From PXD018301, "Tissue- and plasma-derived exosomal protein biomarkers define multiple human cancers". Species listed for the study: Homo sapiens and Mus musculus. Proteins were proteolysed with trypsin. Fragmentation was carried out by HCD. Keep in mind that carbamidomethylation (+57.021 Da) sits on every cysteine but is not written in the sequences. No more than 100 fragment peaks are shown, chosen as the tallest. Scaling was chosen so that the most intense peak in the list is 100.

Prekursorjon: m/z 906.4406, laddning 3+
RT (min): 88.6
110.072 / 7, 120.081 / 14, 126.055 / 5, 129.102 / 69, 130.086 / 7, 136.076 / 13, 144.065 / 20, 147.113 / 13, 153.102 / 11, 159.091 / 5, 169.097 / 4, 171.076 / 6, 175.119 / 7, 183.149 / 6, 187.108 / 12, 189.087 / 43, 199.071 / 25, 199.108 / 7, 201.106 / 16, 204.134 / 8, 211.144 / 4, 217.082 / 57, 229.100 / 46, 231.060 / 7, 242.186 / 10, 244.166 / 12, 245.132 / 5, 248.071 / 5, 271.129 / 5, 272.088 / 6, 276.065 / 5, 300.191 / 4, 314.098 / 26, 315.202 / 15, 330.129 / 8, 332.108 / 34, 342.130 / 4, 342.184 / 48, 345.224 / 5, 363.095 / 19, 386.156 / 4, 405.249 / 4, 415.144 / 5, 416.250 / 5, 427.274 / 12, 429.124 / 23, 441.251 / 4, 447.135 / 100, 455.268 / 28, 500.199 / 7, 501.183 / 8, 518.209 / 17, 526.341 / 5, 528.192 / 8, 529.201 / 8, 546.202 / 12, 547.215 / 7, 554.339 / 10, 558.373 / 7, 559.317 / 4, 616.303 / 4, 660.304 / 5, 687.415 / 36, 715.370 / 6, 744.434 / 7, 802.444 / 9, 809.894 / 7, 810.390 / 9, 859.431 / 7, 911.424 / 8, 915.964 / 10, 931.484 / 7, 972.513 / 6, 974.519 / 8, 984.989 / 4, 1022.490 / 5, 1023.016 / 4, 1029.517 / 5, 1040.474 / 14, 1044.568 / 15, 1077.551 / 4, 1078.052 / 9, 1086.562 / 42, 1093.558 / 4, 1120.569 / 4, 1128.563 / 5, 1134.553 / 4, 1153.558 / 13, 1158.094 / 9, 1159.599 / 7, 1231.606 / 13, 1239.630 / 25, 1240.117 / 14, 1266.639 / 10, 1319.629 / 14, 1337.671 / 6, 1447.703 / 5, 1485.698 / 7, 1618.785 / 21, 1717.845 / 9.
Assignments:
* 129.102 = y1-H2O
* 130.086 = y1-NH3
* 147.113 = y1
* 187.108 = y2-NH3
* 189.087 = a2
* 199.071 = b2-H2O
* 201.106 = PM-CO internal
* 204.134 = y2
* 217.082 = b2
* 229.100 = PM internal
* 231.060 = DD internal
* 245.132 = MI internal
* 248.071 = CD-CO internal
* 276.065 = CD internal
* 314.098 = b3-H2O
* 330.129 = DDV internal
* 332.108 = b3
* 342.184 = PMI internal
* 429.124 = b4-H2O
* 441.251 = VPMI internal
* 447.135 = b4
* 455.268 = PMIL internal
* 518.209 = a5
* 528.192 = b5-H2O
* 546.202 = b5
* 554.339 = PMILV internal
* 558.373 = y5
* 687.415 = y6
* 802.444 = y7
* 809.894 = y14++
* 810.390 = y14++ 13C
* 859.431 = y15++
* 915.964 = y16++
* 931.484 = y8
* 972.513 = y17++
* 1029.517 = y18-NH3++
* 1044.568 = y9
* 1077.551 = y19-H2O++
* 1078.052 = y19-NH3++
* 1086.562 = y19++
* 1159.599 = y10
* 1319.629 = y11
* 1618.785 = y14
* 1717.845 = y15
Peptide matches:
1) DTDDVPMILVGNKCDLEDERVVGK (99%)
PTMs: only the fixed ones; Formula: C113H189N31O42S2; Calculated monoisotopic mass: 2716.3048 Da; Share of listed intensity explained: 66%; Bond coverage: 17 of 23; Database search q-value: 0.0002; Precursor neutral mass: 2716.300 Da; Stretches of unproven order: D1-T2, P6-M7, G11-K13, R20-V22